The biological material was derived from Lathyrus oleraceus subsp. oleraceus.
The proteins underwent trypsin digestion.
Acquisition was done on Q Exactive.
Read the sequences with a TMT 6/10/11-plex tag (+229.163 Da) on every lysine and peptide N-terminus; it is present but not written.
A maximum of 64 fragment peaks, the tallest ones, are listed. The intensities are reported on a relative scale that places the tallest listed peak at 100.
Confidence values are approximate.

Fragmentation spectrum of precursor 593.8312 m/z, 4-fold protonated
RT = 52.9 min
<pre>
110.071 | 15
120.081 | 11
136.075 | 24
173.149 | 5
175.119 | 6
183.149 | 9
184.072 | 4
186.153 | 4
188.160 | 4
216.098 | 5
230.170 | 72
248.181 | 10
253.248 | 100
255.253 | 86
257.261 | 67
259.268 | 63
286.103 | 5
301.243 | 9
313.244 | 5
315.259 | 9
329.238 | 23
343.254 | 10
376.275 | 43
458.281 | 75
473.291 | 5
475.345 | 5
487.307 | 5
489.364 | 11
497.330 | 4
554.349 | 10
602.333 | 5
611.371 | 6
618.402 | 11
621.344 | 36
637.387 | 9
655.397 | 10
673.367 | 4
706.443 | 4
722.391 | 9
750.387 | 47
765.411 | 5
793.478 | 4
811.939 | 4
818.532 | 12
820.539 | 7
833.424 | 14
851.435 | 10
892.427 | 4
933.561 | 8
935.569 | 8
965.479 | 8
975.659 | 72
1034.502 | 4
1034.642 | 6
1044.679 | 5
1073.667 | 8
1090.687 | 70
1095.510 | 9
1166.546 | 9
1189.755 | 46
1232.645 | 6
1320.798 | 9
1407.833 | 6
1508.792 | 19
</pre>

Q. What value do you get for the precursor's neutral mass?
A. (m/z − 1.00728) × 4 = 2371.296 Da.

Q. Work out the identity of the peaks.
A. 376.275 is y1 +K | 489.364 is y2 +I | 618.402 is y3 +E | 975.659 is y4 +K | 1090.687 is y5 +N[Deamidated] | 1189.755 is y6 +V | 1320.798 is y7 +M | 1407.833 is y8 +S | 343.254 is b1 +I | 458.281 is b2 +D | 621.344 is b3 +Y | 750.387 is b4 +E | 851.435 is b5 +T | 965.479 is b6 +N | 1073.667 is y5-NH3 | 833.424 is b5-H2O | 1034.502 is b7-H2O | 315.259 is a1 | 722.391 is a4 | 216.098 is internal TN | 473.291 is internal N[Deamidated]K | 487.307 is internal KE | 602.333 is internal N[Deamidated]KE | 136.075 is immonium Y | 230.170 is cleaved tag

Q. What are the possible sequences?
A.
- IDYETNSMVN[Deamidated]KEIK - almost certain, 99%

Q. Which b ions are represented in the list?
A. b1, b2, b3, b4, b5 and b6.

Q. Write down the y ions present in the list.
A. y1, y2, y3, y4, y5, y6, y7 and y8.